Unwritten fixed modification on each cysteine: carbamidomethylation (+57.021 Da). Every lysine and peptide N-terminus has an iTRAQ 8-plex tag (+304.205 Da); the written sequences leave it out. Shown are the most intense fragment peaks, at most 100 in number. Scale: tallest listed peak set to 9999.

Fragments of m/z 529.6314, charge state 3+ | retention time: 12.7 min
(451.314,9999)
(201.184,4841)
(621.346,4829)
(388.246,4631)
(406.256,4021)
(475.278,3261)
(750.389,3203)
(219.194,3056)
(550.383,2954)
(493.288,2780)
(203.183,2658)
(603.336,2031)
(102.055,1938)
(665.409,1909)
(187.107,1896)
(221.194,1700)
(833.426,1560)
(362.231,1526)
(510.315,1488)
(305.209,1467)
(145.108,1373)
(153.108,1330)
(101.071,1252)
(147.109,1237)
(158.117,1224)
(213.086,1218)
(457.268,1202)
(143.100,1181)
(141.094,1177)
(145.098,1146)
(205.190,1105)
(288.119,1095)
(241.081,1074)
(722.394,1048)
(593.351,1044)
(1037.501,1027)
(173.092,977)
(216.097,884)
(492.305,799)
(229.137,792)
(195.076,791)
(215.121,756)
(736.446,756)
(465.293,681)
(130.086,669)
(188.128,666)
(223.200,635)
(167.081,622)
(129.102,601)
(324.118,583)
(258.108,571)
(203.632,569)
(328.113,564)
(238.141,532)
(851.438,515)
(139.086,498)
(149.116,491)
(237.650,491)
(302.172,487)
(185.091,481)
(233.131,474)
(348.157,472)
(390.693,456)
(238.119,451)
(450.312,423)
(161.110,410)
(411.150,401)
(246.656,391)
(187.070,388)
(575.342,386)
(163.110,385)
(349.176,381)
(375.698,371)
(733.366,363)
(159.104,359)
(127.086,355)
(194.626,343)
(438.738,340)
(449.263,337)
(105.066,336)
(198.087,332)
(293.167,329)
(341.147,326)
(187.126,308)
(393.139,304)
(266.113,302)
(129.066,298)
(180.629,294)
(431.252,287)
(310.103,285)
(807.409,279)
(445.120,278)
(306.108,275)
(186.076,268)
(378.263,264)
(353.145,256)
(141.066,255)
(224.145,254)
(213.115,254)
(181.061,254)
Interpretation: TSQETADVK (0.99)
Formula: C53[13C]14H115N17[15N]2O24
Error: -3.1 ppm
Backbone bonds with an ion: 8 of 8
From protein: Nuclear pore complex protein Nup93 (Nup93, Q66HC5)
Order not shown by the fragments: none
Peak assignments: 101.07 is Q immonium; 102.06 is E immonium; 288.12 is internal TAD; 305.21 is whole tag; 378.26 is a1; 406.26 is b1; 451.31 is y1; 465.29 is a2; 475.28 is b2-H2O; 493.29 is b2; 550.38 is y2; 593.35 is a3; 603.34 is b3-H2O; 621.35 is b3; 665.41 is y3; 722.39 is a4; 733.37 is b4-NH3; 736.45 is y4; 750.39 is b4; 833.43 is b5-H2O; 851.44 is b5; 1037.50 is b7

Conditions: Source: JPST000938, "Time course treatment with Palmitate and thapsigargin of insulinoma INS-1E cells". The origin of the sample is Rattus rattus. Sample conditions: material: INS-1E insulinoma cells; strain: INS-1E. Protein digestion was performed with trypsin. The fragmentation method was HCD, and the measurements were made on LTQ Orbitrap Velos.